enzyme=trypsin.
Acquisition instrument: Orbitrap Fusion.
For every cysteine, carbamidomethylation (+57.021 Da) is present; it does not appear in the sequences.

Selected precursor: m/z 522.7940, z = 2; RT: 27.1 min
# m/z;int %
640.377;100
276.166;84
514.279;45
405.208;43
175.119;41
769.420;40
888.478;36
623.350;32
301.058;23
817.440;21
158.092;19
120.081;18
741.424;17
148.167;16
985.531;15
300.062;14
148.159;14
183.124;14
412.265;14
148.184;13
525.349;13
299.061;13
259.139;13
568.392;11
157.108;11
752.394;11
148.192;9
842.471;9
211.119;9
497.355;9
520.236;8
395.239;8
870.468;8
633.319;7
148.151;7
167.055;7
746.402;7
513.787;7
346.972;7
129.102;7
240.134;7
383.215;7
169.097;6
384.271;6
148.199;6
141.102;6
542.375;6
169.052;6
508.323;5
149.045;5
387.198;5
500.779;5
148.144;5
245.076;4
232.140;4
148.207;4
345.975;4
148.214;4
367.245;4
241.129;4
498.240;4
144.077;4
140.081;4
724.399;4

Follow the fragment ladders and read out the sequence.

For precursor m/z 522.7940 and charge 2+: neutral mass 1043.573 Da.

Take water plus a proton (19.018) as the start and read the y series from the C-terminus:
y1 175.119: +156.101 = R
y2 276.166: +101.047 = T
y3 405.208: +129.042 = E
y4 520.236: +115.028 = D
y5 633.319: +113.083 = L/I
y6 746.402: +113.083 = L/I
y7 817.440: +71.038 = A
y8 888.478: +71.038 = A
The gap from the last y ion to the whole peptide (MH+) is 156.10, which corresponds to R

Here is the b series, read from the N-terminus and starting from a proton (1.007):
b 412.265: +411.258 = an unread stretch
b 525.349: +113.084 = L/I
b 640.377: +115.028 = D
b 769.420: +129.043 = E
b 870.468: +101.048 = T
Going from the last b ion to the whole peptide (MH+ minus water): 156.10 = R

Match = RAALLDETR, mass (calc.) = 1043.572 Da. These steps cannot tell L from I.

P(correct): 99%
Labelled peaks: y(1)-18 = 157.108, y(1)-17 = 158.092, y(1) = 175.119, b(2)-17 = 211.119, int. DE = 245.076, y(2)-17 = 259.139, y(2) = 276.166, a(4) = 384.271, y(3)-18 = 387.198, b(4)-17 = 395.239, y(3) = 405.208, b(4) = 412.265, a(5) = 497.355, b(5)-17 = 508.323, p-18^2+ = 513.787, p-17^2+ = 514.279, y(4) = 520.236, b(5) = 525.349, b(6)-17 = 623.350, y(5) = 633.319, b(6) = 640.377, a(7) = 741.424, y(6) = 746.402, b(7)-17 = 752.394, b(7) = 769.420, y(7) = 817.440, a(8) = 842.471, b(8) = 870.468, y(8) = 888.478